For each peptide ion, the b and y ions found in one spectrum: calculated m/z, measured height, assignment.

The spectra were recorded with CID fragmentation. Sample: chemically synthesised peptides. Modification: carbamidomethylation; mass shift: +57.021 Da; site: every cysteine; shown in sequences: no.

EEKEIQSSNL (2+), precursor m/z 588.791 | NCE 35
246.145(146) (y2)
259.092(42) (b2)
333.177(125) (y3)
387.187(42) (b3)
420.209(562) (y4)
459.748(42) (y8²⁺)
466.222(125) (b8²⁺)
516.230(83) (b4)
523.243(999) (b9²⁺)
524.269(312) (y9²⁺)
548.267(437) (y5)
629.314(146) (b5)
661.352(83) (y6)
757.373(270) (b6)
790.394(104) (y7)
844.405(62) (b7)
918.489(83) (y8)
931.437(125) (b8)
1047.532(42) (y9)

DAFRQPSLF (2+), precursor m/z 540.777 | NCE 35
166.086(200) (y1)
187.071(40) (b2)
279.170(390) (y2)
334.140(60) (b3)
358.180(20) (b6²⁺)
366.202(20) (y3)
401.696(80) (b7²⁺)
447.745(430) (y7²⁺)
458.238(999) (b8²⁺)
463.255(619) (y4)
483.264(40) (y8²⁺)
490.241(210) (b4)
591.314(150) (y5)
618.299(639) (b5)
715.352(40) (b6)
747.415(260) (y6)
802.384(589) (b7)
894.483(170) (y7)
915.468(679) (b8)

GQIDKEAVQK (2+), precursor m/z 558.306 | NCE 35
186.087(533) (b2)
271.650(11) (b5²⁺)
275.171(166) (y2)
299.171(133) (b3)
351.711(22) (y6²⁺)
374.240(189) (y3)
409.224(89) (y7²⁺)
414.198(155) (b4)
421.224(22) (b8²⁺)
445.277(433) (y4)
465.766(999) (y8²⁺)
485.254(44) (b9²⁺)
529.796(78) (y9²⁺)
542.293(100) (b5)
574.320(344) (y5)
671.336(311) (b6)
702.414(533) (y6)
742.373(222) (b7)
817.441(977) (y7)
841.441(611) (b8)
930.525(688) (y8)
969.500(311) (b9)

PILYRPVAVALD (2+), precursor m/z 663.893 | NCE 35
211.144(20) (b2)
247.129(50) (y2)
318.166(40) (y3)
324.228(20) (b3)
417.234(20) (y4)
455.779(60) (b8²⁺)
488.271(10) (y5)
505.313(240) (b9²⁺)
540.832(999) (b10²⁺)
597.374(380) (b11²⁺)
643.393(60) (b5)
684.393(30) (y7)
839.514(50) (b7)
840.494(40) (y8)
910.551(80) (b8)
1003.557(40) (y9)
1009.619(210) (b9)
1080.656(190) (b10)
1116.641(80) (y10)

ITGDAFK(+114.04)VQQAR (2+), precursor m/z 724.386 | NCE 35
215.139(20) (b2)
246.156(140) (y2)
374.215(260) (y3)
387.187(100) (b4)
422.243(40) (y6²⁺)
424.219(10) (b7²⁺)
458.225(80) (b5)
473.753(90) (b8²⁺)
495.778(90) (y7²⁺)
502.273(949) (y4)
531.296(190) (y8²⁺)
537.783(20) (b9²⁺)
588.810(120) (y9²⁺)
601.342(999) (y5)
605.293(180) (b6)
617.320(689) (y10²⁺)
637.330(20) (b11²⁺)
667.844(649) (y11²⁺)
843.480(729) (y6)
847.431(390) (b7)
946.499(490) (b8)
990.548(490) (y7)
1061.585(260) (y8)
1074.558(190) (b9)
1176.612(30) (y9)
1202.616(160) (b10)
1233.633(120) (y10)
1273.654(130) (b11)